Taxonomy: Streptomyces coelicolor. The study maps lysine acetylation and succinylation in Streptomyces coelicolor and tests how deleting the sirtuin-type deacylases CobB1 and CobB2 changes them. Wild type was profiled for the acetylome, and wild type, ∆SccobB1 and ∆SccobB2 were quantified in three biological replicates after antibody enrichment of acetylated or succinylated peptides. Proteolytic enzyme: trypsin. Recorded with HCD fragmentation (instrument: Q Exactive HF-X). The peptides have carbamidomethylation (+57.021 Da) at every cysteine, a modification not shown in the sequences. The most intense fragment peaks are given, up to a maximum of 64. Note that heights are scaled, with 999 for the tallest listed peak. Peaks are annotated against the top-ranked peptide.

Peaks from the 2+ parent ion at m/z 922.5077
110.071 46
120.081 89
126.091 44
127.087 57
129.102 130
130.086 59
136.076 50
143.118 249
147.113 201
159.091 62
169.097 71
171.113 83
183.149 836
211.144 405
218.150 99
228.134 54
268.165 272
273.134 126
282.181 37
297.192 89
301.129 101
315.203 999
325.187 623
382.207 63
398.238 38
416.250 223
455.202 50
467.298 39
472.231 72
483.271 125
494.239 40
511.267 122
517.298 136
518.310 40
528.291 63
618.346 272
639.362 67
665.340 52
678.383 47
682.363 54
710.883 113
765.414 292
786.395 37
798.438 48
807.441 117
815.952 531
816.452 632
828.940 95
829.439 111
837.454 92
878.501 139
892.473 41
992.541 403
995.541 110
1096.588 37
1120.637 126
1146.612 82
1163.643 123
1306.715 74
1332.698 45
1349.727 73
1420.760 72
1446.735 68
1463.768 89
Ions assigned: 120.081 = immonium F, 129.102 = y1-H2O, 130.086 = y1-NH3, 143.118 = a2, 147.113 = y1, 159.091 = immonium W, 169.097 = internal PA, 171.113 = b2, 183.149 = internal IP-CO, 211.144 = internal IP, 218.150 = y2, 228.134 = internal IN, 268.165 = b3, 273.134 = internal NW-CO, 297.192 = y3-H2O, 301.129 = internal NW, 315.203 = y3, 325.187 = internal PIN, 398.238 = y4-H2O, 416.250 = y4, 472.231 = internal NWK[Carbamyl], 511.267 = internal PINW, 517.298 = y5, 618.346 = y6, 682.363 = internal PINWK[Carbamyl], 765.414 = y7, 828.940 = y14-NH3++, 829.439 = y14-NH3++ isotope, 837.454 = y14++, 878.501 = y8, 992.541 = y9, 1146.612 = y10-NH3, 1163.643 = y10, 1332.698 = y11-NH3, 1349.727 = y11, 1446.735 = y12-NH3, 1463.768 = y12
Candidate sequences: {"GIPINWK[Carbamyl]NLFTTTPAK": "strong, 90%"}
Elemental formula: C86H134N22O23; Order not fixed by the main ion series: G1-I2